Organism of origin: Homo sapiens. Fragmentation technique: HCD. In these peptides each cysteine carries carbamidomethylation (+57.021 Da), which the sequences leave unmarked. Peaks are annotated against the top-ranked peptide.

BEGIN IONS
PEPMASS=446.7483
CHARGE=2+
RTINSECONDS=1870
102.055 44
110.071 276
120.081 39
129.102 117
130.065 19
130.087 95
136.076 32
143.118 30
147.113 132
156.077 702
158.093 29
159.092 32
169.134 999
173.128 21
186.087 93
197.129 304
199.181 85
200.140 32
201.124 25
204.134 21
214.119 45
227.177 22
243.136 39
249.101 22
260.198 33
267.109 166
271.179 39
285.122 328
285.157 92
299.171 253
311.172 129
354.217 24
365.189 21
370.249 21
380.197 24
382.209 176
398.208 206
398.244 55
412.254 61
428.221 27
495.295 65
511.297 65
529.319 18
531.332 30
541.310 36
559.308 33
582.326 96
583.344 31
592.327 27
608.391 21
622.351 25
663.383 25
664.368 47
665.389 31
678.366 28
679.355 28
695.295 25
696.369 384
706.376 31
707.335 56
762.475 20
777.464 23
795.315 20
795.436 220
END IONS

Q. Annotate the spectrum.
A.
y1 156.08
y2 285.12
y3 398.21
y5 582.33
y6 696.37
y7 795.44
b2 197.13
b3 311.17
b4 382.21
b5 495.30
y2-H2O 267.11
y3-H2O 380.20
y6-H2O 678.37
a2 169.13
a4 354.22
internal NA-CO 158.09
internal NA 186.09
internal II-CO 199.18
internal VN 214.12
internal II 227.18
internal IE 243.14
internal VNA 285.16
internal NAI 299.17
internal NAII 412.25
immonium E 102.06
immonium H 110.07

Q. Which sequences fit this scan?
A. PVNAIIEH [firm]

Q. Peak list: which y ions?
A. y1, y2, y3, y5, y6 and y7.

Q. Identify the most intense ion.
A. m/z 169.134, ion a2, the first 2 residues (PV), charge 1+, minus CO.

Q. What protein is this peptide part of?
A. Staphylococcal nuclease domain-containing protein 1 (SND1, Q7KZF4), residues 194 to 201.

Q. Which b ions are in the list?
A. b2, b3, b4 and b5.